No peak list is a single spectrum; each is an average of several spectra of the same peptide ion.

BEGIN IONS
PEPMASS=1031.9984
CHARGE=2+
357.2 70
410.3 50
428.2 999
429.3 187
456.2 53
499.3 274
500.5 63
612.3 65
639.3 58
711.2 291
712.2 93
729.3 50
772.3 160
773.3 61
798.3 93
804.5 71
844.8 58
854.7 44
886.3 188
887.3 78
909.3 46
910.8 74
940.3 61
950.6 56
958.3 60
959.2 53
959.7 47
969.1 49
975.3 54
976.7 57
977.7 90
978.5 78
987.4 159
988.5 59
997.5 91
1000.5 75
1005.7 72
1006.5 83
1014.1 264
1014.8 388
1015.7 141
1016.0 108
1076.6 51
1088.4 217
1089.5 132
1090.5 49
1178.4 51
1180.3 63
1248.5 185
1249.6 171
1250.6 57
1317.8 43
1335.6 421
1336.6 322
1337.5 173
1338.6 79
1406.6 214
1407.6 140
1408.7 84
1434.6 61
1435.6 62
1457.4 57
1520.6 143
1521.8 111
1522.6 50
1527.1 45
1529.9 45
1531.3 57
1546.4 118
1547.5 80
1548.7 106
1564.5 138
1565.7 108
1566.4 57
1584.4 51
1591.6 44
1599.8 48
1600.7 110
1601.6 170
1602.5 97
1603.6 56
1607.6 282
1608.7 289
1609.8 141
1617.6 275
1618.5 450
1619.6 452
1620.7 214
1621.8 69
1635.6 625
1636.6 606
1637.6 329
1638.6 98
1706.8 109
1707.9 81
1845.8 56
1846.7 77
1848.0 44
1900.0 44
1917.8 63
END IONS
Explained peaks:
428.2,y4
499.3,y5 +A
612.3,y6 +L
772.3,y7 +C[Carbamidomethyl]
886.3,y8 +N
987.4,y9 +T
1088.4,y10 +T
1248.5,y11 +C[Carbamidomethyl]
1335.6,y12 +S
1406.6,y13 +A
1520.6,y14 +N
1607.6,y15 +S
804.5,y15++
1706.8,y16 +V
357.2,b3 +QDI
456.2,b4 +V
975.3,b9
1564.5,b14
1635.6,b15 +A
1845.8,b17 +PL
1917.8,y18-NH3
639.3,b6-H2O
711.2,b7-NH3
798.3,b8-NH3
958.3,b9-NH3
1434.6,b13-NH3
1617.6,b15-H2O
1618.5,b15-NH3
429.3,y4 13C
712.2,b7-NH3 13C
773.3,y7 13C
887.3,y8 13C
988.5,y9 13C
1089.5,y10 13C
1249.6,y11 13C
1336.6,y12 13C
1407.6,y13 13C
1435.6,b13-NH3 13C
1565.7,b14 13C
1608.7,y15 13C
1619.6,b15-NH3 13C
1636.6,b15 13C
1707.9,y16 13C
1846.7,b17 13C
Candidate: QDIVSNASC[Carbamidomethyl]TTNC[Carbamidomethyl]LAPLAK [very high]
Mods: carbamidomethylation on C9 and carbamidomethylation on C13; Molecular formula: C84H143N25O31S2; Calculated mass: 2061.9823 Da; Matched intensity: 64%; Protein match: Glyceraldehyde-3-phosphate dehydrogenase A (gapA, P0A9B2)

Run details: Source organism: Escherichia coli. Fragmentation type: CID. Expect fragment mass errors of up to 0.5 m/z.